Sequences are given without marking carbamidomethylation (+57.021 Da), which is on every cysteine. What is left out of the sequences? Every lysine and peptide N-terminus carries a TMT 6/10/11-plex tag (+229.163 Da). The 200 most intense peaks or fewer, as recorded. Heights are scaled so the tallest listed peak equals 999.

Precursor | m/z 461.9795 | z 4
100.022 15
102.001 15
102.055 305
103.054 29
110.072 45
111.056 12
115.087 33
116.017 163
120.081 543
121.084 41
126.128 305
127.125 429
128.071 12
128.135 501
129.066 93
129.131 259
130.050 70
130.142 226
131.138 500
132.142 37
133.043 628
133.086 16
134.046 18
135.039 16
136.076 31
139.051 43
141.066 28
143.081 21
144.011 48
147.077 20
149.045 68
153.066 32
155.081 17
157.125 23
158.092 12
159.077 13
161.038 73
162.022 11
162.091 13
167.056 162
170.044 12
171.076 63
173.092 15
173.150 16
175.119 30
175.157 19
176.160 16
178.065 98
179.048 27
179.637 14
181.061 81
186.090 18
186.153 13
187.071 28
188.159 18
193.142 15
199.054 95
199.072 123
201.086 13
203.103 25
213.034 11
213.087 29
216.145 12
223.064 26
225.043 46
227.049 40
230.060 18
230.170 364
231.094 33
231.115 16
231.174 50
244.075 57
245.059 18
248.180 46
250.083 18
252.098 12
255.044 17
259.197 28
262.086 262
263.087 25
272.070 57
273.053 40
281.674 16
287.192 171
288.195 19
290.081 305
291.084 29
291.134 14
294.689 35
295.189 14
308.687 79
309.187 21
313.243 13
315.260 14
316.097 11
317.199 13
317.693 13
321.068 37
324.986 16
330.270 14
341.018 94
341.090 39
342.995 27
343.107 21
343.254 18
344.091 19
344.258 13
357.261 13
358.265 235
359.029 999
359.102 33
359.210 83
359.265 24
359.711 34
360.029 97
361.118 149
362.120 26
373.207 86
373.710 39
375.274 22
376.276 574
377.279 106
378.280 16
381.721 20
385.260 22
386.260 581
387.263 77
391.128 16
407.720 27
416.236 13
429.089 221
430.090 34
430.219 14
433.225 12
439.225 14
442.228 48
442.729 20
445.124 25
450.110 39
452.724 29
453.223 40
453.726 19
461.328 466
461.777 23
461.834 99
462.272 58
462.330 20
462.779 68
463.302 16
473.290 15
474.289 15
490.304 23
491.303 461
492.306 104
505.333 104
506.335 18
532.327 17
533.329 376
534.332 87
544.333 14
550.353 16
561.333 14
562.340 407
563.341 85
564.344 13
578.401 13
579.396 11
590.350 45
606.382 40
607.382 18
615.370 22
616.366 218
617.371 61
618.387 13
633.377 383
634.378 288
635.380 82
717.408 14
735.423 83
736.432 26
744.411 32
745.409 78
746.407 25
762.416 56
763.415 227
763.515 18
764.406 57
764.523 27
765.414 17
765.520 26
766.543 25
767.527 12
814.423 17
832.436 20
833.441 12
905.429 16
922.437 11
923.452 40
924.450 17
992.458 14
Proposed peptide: GVFTECCEAADK (prob. 0.99)
Molecular formula: C72[13C]8H127N17[15N]2O26S2; Calculated monoisotopic mass: 1843.8850 Da; Precursor mass error: +2.1 ppm; Bond coverage: 10 of 11; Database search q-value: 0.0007; Source protein: Albumin (ALB, P49064); Location: 187-198; Organism: Felis catus; Observed mass: 1843.889 Da; Residues whose order the peaks leave open: T4-E5
Peak labels: 102.055 -> imm(E) | 115.087 -> internal-AA-CO | 120.081 -> imm(F) | 121.084 -> imm(F) isotope | 126.128 -> tag reporter | 127.125 -> tag reporter | 128.135 -> tag reporter | 129.131 -> tag reporter | 130.142 -> tag reporter | 131.138 -> tag reporter | 132.142 -> tag reporter isotope | 133.043 -> imm(C(cam)) | 134.046 -> imm(C(cam)) isotope | 143.081 -> internal-AA | 159.077 -> internal-AD-CO | 173.092 -> internal-EA-CO | 187.071 -> internal-AD | 201.086 -> internal-EA | 230.170 -> intact tag | 231.174 -> intact tag isotope | 259.197 -> a1 | 262.086 -> internal-EC-CO | 263.087 -> internal-EC-CO isotope | 272.070 -> internal-EC-H2O | 281.674 -> y3(2+) | 287.192 -> b1 | 288.195 -> b1 isotope | 290.081 -> internal-EC | 291.084 -> internal-EC isotope | 321.068 -> internal-CC | 343.107 -> internal-CEA-H2O | 358.265 -> a2 | 361.118 -> internal-CEA | 362.120 -> internal-CEA isotope | 376.276 -> y1 | 377.279 -> y1 isotope | 378.280 -> y1 2nd isotope | 386.260 -> b2 | 387.263 -> b2 isotope | 391.128 -> internal-TEC | 450.110 -> internal-ECC | 452.724 -> y6-H2O(2+) | 473.290 -> y2-H2O | 491.303 -> y2 | 492.306 -> y2 isotope | 505.333 -> a3 | 506.335 -> a3 isotope | 533.329 -> b3 | 534.332 -> b3 isotope | 544.333 -> y3-H2O | 562.340 -> y3 | 563.341 -> y3 isotope | 564.344 -> y3 2nd isotope | 615.370 -> y4-H2O | 616.366 -> b4-H2O | 617.371 -> b4-H2O isotope | 633.377 -> y4 | 634.378 -> y4 isotope | 635.380 -> y4 2nd isotope | 735.423 -> a5 | 736.432 -> a5 isotope | 744.411 -> y5-H2O | 745.409 -> b5-H2O | 746.407 -> b5-H2O isotope | 762.416 -> y5 | 763.415 -> b5 | 923.452 -> b6 | 924.450 -> b6 isotope

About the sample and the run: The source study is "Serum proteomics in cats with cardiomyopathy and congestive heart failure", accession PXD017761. The specimen is from Felis catus. Sample conditions: material: serum. Digested with trypsin. The instrument in this experiment was Q Exactive.